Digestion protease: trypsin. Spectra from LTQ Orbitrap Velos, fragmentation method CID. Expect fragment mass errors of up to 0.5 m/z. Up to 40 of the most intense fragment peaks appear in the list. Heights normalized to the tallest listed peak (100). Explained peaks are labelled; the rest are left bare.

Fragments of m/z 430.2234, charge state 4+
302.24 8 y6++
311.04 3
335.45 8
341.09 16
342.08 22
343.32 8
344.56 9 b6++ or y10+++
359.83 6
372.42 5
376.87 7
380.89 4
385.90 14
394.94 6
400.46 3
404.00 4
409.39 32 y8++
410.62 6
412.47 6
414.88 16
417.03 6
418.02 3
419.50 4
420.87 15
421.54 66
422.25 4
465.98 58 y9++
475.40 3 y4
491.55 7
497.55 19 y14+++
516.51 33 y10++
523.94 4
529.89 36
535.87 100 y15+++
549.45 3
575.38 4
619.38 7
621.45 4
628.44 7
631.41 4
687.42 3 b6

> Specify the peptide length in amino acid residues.
16 amino acid residues.

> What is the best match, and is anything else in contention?
IDKDNTTIVDGAGDRK
Posterior probability: 0.99

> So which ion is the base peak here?
At m/z 535.87 the ion is y15+++, which denotes the last 15 residues (DKDNTTIVDGAGDRK), charge 3+.

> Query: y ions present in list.
y4, y6, y8, y9, y10, y14 and y15.

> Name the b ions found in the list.
b6.

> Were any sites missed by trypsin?
2 left uncut: after K3 and R15.